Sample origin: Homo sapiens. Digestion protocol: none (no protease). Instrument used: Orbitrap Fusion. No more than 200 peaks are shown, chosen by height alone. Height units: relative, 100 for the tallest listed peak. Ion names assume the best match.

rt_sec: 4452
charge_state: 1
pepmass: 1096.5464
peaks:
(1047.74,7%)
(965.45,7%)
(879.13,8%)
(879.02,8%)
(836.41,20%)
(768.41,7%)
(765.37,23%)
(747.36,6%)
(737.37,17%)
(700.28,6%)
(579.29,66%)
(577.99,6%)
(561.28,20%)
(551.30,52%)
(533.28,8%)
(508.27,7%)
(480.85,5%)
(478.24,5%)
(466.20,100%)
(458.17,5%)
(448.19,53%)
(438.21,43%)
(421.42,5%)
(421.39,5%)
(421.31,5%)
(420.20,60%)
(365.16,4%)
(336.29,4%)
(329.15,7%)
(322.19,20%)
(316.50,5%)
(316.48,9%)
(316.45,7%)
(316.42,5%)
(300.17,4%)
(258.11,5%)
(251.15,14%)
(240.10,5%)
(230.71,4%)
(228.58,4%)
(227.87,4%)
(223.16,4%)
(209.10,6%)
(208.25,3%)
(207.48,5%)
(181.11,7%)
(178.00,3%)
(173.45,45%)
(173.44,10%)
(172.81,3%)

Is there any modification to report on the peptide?
No modification to report.

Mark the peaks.
768.41 y6, 258.11 b2 +EQ, 329.15 b3 +A, 466.20 b4 +H, 579.29 b5 +L, 765.37 b6 +W, 836.41 b7 +A, 965.45 b8 +E, 448.19 b4-H2O, 561.28 b5-H2O, 747.36 b6-H2O, 438.21 a4, 551.30 a5, 737.37 a6, 181.11 int AH-CO, 209.10 int AH, 223.16 int HL-CO, 251.15 int HL, 300.17 int LW, 322.19 int AHL, 508.27 int AHLW

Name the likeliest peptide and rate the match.
EQAHLWAEL
Confidence: confident, 99%

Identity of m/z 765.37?
m/z 765.37 is labelled b6, which refers to the first 6 residues (EQAHLW), charge 1+.

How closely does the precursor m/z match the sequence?
The calculated m/z is 1096.5422, so the error is +3.8 ppm.

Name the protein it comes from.
Clathrin heavy chain 2 (CLTCL1, P53675), residues 1353 to 1361; number of other genes with the same peptide: 1.